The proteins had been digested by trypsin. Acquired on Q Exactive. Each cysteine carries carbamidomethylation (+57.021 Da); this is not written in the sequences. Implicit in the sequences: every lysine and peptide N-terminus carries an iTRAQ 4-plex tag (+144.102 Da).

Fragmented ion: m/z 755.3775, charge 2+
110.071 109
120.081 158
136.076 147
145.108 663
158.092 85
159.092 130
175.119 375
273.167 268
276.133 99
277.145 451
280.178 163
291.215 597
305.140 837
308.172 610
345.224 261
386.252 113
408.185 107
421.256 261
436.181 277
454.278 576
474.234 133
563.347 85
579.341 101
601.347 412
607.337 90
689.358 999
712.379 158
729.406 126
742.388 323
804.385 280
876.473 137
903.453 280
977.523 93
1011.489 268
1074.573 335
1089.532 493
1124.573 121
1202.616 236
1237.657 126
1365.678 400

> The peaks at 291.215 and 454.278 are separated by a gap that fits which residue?
Observed 163.063, residue mass 163.063, matched to tyrosine (Y).

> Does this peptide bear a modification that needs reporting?
None to report.

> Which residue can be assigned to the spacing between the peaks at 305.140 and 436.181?
The gap amounts to 131.041; the matching residue is methionine (M) at residue mass 131.040.

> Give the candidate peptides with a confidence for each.
CMPTFQFYK 99%

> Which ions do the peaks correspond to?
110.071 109 ?
120.081 158 immonium F
136.076 147 immonium Y
145.108 663 intact tag
158.092 85 ?
159.092 130 ?
175.119 375 ?
273.167 268 ?
276.133 99 ?
277.145 451 a1
280.178 163 ?
291.215 597 y1
305.140 837 b1
308.172 610 ?
345.224 261 ?
386.252 113 ?
408.185 107 a2
421.256 261 ?
436.181 277 b2
454.278 576 y2
474.234 133 int PTFQ
563.347 85 ?
579.341 101 ?
601.347 412 y3
607.337 90 ?
689.358 999 ?
712.379 158 y4-NH3
729.406 126 y4
742.388 323 ?
804.385 280 ?
876.473 137 y5
903.453 280 ?
977.523 93 y6
1011.489 268 ?
1074.573 335 y7
1089.532 493 ?
1124.573 121 ?
1202.616 236 ?
1237.657 126 ?
1365.678 400 ?

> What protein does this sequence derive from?
Thioredoxin (Txn, P10639), residues 73 to 81.

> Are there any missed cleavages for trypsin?
None.